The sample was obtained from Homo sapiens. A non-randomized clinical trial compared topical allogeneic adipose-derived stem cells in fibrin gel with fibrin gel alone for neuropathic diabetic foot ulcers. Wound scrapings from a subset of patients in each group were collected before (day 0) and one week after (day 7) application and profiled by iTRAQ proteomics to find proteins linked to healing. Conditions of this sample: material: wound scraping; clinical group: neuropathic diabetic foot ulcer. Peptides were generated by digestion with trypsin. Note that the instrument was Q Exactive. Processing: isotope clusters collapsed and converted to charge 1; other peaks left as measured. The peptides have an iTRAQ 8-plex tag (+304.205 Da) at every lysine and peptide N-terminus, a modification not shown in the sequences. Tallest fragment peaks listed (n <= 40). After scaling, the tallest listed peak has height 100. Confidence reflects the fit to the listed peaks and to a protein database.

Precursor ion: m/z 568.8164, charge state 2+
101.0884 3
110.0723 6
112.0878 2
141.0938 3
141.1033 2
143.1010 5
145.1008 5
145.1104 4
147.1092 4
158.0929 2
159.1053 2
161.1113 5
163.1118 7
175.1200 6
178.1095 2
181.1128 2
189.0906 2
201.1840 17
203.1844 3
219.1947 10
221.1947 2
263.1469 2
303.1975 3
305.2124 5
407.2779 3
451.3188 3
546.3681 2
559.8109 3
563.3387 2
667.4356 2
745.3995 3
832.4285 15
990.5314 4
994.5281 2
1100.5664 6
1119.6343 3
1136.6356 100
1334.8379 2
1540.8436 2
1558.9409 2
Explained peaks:
  112.0878 immonium R-NH3
  158.0929 y(1)-NH3
  175.1200 y(1)
  305.2124 tag ion
  559.8109 parent-H2O^2
  563.3387 a(3)
  745.3995 y(8)
  1136.6356 parent
Best candidate: SAQSAAAAR
P(correct): 50%
Could also be: SAAGSGGLGR (10%)